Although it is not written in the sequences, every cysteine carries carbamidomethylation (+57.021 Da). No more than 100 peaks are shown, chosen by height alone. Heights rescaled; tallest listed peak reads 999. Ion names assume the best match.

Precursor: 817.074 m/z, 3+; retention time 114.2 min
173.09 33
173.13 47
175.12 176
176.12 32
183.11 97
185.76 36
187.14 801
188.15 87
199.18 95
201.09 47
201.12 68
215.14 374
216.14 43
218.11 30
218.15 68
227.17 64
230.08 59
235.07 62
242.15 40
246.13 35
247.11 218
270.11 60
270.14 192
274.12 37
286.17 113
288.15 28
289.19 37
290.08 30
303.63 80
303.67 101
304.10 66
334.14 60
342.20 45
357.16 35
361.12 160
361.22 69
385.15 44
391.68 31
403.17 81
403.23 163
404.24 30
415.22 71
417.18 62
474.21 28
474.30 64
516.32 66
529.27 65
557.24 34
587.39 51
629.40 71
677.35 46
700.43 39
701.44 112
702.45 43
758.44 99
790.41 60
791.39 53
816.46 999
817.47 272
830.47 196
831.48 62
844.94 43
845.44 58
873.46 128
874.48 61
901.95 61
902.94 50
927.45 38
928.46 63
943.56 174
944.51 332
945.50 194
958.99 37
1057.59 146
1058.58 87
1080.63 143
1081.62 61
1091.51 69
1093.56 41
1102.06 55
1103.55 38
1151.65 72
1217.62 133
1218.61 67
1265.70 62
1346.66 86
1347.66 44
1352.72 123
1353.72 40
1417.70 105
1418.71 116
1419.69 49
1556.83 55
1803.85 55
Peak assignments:
y1: 175.12
y3: 361.22
y4: 474.30
y5: 587.39
y7: 830.47
y8: 943.56
y10: 1151.65
y11: 1265.70
y12: 1352.72
y14: 1556.83
y16^2: 901.95
y20^2: 1102.06
b2: 247.11
b3: 334.14
y20-NH3^2: 1093.56
b2-CH4SO: 183.11
b3-CH4SO: 270.14
b4-H2O: 403.17
int(SSL): 288.15
int(DMG): 304.10
int(LLD): 342.20
int(LDMG): 417.18
y1 isotope: 176.12
y7 isotope: 831.48
y12 isotope: 1353.72
Suggested sequence: VM[+15.9949]SSLLDMGFSNAHINELLSVR (confident)
Formula: C105H173N29O34S2
Explained intensity: 23%
Bonds covered: 13 of 21
Taxon: Homo sapiens
Measured neutral mass: 2448.200 Da
Order taken from the database: V1-M2, S4-L6, D7-M8, G9-F10, A13-H14, N16-E17, S20-V21
Apparently also in the isolation window: TIAECLADELINAAK [z=2] - b2 215.14, y2 218.15, b3 286.17, y3 289.19, y4 403.23, b4 415.22, y6 629.40, y7 758.44, y8 873.46, y9 944.51, y10 1057.59, y11 1217.62, y12 1346.66, y13 1417.70

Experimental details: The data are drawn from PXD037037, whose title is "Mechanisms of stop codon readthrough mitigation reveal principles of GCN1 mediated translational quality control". The study covers Caenorhabditis elegans and Homo sapiens. Enzyme used for proteolysis: trypsin. The fragmentation method was HCD, and the measurements were made on Q Exactive HF.